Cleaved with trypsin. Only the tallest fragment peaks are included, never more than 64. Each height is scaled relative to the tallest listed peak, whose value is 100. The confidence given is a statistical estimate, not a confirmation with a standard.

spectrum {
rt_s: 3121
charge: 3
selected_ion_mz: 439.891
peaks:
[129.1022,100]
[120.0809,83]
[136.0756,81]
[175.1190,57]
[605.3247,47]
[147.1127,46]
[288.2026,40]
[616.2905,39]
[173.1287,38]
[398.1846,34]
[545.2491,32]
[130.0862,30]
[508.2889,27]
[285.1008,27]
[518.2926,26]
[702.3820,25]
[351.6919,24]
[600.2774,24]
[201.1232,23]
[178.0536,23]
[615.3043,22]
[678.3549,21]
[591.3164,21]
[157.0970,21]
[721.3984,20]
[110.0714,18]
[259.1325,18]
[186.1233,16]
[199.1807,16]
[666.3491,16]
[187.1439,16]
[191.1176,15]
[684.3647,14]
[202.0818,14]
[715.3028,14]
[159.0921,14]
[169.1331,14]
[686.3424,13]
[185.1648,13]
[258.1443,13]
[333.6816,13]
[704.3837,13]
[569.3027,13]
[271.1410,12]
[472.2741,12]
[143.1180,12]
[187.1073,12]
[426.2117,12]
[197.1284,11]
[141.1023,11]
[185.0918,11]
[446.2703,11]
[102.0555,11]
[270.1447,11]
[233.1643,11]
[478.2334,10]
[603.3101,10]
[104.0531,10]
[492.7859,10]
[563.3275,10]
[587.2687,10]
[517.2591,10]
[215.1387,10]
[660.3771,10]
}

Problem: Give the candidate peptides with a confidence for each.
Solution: M(+15.99)HLFAPSTELR
Chance of being right: 99%

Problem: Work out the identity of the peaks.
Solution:
175.1190 y1
288.2026 y2
518.2926 y4
605.3247 y5
702.3820 y6
351.6919 y6++
285.1008 b2
398.1846 b3
545.2491 b4
616.2905 b5
684.3647 y6-H2O
517.2591 a4
102.0555 E immonium
104.0531 M immonium
110.0714 H immonium
120.0809 F immonium

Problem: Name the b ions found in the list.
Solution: b2, b3, b4 and b5.

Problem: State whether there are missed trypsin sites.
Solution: None were missed.

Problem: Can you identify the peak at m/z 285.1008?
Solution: The signal at m/z 285.1008 is annotated b2: the first 2 residues (MH), charge 1+.